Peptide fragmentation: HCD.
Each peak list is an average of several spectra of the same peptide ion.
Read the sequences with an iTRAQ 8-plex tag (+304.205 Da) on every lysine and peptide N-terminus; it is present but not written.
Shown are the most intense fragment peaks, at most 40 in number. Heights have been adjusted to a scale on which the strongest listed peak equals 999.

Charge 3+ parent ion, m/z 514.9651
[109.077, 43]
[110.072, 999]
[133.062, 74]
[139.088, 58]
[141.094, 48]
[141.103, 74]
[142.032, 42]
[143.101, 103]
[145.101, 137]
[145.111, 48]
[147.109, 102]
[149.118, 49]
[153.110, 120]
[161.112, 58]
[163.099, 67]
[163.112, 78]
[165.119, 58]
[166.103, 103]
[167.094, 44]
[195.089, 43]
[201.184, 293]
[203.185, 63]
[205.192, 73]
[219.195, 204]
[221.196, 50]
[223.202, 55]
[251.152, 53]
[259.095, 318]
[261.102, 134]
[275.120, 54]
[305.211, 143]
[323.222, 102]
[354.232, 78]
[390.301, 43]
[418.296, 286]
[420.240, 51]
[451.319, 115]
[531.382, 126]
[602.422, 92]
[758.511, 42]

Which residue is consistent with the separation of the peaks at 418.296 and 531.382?
With a residue mass of 113.084, leucine or isoleucine (L/I) matches the gap of 113.086.

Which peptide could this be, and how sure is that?
1. IIAVGHQHHLN (confident, 99%)

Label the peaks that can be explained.
imm H (110.072); y1 (133.062); cleaved tag (305.211); a1 (390.301); b1 (418.296); b2 (531.382); b3 (602.422); b5 (758.511)

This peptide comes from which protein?
Putative glucose-6-phosphate 1-epimerase (yeaD, P39173), residues 228 to 238.

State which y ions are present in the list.
y1.

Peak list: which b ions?
b1, b2, b3 and b5.

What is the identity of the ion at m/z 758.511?
Peak m/z 758.511 -> b5: the first 5 residues (IIAVG), charge 1+.